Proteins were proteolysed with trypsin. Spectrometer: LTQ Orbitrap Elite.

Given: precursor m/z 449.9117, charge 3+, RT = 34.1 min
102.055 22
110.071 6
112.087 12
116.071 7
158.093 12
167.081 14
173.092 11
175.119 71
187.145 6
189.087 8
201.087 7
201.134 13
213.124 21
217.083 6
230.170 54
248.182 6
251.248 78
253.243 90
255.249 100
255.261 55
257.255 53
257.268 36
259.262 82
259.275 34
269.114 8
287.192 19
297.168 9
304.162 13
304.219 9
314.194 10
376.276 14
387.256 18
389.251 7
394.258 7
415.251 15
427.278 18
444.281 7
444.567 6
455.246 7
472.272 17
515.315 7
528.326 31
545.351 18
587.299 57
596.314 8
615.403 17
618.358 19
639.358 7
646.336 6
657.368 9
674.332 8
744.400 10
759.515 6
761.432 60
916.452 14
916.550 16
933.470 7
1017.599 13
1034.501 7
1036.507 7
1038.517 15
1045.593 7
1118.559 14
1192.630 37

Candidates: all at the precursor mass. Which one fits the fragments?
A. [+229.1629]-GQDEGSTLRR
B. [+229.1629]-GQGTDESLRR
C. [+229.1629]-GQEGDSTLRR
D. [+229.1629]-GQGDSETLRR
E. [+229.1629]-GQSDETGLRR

Select D ([+229.1629]-GQGDSETLRR). Compare the matched b and y ions: 6 for A, 6 for B, 6 for C, 9 for D and 5 for E.

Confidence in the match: 0.99
Explained peaks: 102.055 imm E, 112.087 imm R-NH3, 158.093 y1-NH3, 175.119 y1, 230.170 whole tag, 287.192 b1, 314.194 y2-NH3, 387.256 a2, 415.251 b2, 427.278 y3-NH3, 444.281 a3, 455.246 b3-NH3, 472.272 b3, 528.326 y4-NH3, 545.351 y4, 587.299 b4, 646.336 a5, 657.368 y5-NH3, 674.332 b5, 744.400 y6-NH3, 761.432 y6, 916.452 y8-NH3, 933.470 y8